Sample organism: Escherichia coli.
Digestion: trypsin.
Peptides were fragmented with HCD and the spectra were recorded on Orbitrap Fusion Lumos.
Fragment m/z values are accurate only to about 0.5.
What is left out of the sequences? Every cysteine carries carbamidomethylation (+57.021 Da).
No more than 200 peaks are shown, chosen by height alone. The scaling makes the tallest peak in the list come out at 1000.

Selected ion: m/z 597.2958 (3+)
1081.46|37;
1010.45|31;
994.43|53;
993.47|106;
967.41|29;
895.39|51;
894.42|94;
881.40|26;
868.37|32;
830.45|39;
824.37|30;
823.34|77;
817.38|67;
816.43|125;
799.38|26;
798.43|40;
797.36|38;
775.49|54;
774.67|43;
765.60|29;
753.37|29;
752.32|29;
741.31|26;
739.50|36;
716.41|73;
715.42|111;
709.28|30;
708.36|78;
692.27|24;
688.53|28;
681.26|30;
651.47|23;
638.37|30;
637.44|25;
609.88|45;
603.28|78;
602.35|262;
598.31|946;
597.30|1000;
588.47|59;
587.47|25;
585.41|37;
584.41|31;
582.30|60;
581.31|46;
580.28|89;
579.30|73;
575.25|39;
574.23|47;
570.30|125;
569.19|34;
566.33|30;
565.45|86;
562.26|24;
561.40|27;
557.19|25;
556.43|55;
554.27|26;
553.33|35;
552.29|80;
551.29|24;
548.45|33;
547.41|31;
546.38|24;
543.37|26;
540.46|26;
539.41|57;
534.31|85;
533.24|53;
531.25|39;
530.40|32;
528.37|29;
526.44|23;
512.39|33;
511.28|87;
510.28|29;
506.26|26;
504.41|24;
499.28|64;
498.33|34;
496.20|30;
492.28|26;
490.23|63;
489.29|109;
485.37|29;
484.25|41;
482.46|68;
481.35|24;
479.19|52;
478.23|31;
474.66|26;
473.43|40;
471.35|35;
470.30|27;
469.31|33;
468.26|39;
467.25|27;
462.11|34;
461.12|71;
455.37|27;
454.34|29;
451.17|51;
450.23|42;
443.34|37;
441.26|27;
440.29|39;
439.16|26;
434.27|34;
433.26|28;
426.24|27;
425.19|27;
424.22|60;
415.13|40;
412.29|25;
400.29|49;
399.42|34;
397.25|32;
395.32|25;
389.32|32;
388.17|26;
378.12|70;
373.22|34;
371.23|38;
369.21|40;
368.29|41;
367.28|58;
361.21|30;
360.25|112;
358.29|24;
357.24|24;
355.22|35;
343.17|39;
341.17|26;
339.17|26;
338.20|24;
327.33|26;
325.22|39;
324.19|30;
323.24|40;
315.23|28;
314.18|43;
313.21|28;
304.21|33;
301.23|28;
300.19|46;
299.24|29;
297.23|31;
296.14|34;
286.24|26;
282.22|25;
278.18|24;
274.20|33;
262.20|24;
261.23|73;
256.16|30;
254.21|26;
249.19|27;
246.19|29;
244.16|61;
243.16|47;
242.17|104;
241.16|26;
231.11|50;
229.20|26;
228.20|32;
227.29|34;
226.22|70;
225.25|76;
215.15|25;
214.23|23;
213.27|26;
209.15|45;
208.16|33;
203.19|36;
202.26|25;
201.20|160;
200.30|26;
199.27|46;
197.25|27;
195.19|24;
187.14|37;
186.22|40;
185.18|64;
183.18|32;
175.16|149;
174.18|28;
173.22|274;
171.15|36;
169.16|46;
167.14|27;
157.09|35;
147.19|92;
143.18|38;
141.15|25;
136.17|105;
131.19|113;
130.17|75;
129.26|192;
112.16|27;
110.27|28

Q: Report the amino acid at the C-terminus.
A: Residue: lysine (K).

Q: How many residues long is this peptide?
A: Residue count: 17.

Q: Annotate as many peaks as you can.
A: 147.19 (y1 +K), 261.23 (y2 +N), 131.19 (y2++), 424.22 (y3 +Y), 511.28 (y4 +S), 582.30 (y5 +A), 752.32 (y7 +AV), 881.40 (y8 +E), 1010.45 (y9 +E), 1081.46 (y10 +A), 739.50 (y14++), 242.17 (b2 +LQ), 313.21 (b3 +A), 129.26 (y1-H2O), 136.17 (Y immonium), 512.39 (y4 13C)

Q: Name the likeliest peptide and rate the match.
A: LQATTGHAEEAVASYNK
How sure: 99%

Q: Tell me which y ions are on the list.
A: y1, y2, y3, y4, y5, y7, y8, y9, y10 and y14.

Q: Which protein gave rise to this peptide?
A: Cellulose synthase operon protein C (bcsC, P37650), residues 121 to 137.